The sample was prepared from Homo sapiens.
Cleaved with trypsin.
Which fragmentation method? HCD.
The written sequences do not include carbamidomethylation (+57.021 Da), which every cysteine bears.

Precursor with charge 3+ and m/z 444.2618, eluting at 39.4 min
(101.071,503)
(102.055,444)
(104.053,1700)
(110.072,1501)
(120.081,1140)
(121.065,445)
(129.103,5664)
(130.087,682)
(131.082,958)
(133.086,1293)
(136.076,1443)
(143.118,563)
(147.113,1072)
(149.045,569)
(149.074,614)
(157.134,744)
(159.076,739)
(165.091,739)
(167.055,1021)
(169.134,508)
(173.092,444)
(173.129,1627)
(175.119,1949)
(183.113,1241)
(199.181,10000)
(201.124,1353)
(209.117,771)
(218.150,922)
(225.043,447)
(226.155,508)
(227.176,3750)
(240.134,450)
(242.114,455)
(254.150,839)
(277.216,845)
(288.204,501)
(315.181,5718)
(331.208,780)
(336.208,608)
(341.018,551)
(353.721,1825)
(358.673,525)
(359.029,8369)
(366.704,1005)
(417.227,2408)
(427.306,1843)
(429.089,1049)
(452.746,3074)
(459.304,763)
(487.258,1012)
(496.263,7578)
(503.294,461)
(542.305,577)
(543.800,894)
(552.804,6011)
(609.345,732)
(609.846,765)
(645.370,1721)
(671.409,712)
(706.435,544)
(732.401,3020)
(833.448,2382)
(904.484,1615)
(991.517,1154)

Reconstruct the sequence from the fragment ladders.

A neutral mass of 1329.764 Da follows from the precursor at m/z 444.2618 with charge 3+.

y ladder from the C-terminus, baseline water + proton = 19.018:
y1 175.119: +156.101 = R
y(n) 331.208: +156.089 = a gap that may be R, or G + V (this step gives no order)
y(n) 459.304: +128.096 = K
y(n) 645.370: +186.066 = a gap that may be W, or A + D, or E + G (this step gives no order)
y(n) 732.401: +87.031 = S
y(n) 833.448: +101.047 = T
y(n) 904.484: +71.036 = A
y(n) 991.517: +87.033 = S
From the last y ion to the intact peptide (MH+): 339.25 = residues not identified by this step

So far the sequence reads {339.25}SATS{186.066}K{156.089}R, with masses in place of the unread parts.

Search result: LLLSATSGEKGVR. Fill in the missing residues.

339.25 Da is LLL, whose residues add up to 339.252.
186.066 Da is GE, whose residues add up to 186.064.
156.089 Da is GV, whose residues add up to 156.090.
Total: 1329.762 Da calculated, 1329.764 Da from the precursor.

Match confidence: 99%
Assigned peaks: immonium E = 102.06, internal SA-CO = 131.08, internal SA = 159.08, internal AT = 173.09, internal LS-CO = 173.13, y1 = 175.12, internal LS-H2O = 183.11, a2 = 199.18, internal LS = 201.12, b2 = 227.18, y3 = 331.21, y7 2+ = 366.70, y8 2+ = 417.23, y9 2+ = 452.75, y4 = 459.30, y10-H2O 2+ = 487.26, y10 2+ = 496.26, y11-H2O 2+ = 543.80, y11 2+ = 552.80, y12 2+ = 609.35, y12 2+ isotope = 609.85, y6 = 645.37, y7 = 732.40, y8 = 833.45, y9 = 904.48, y10 = 991.52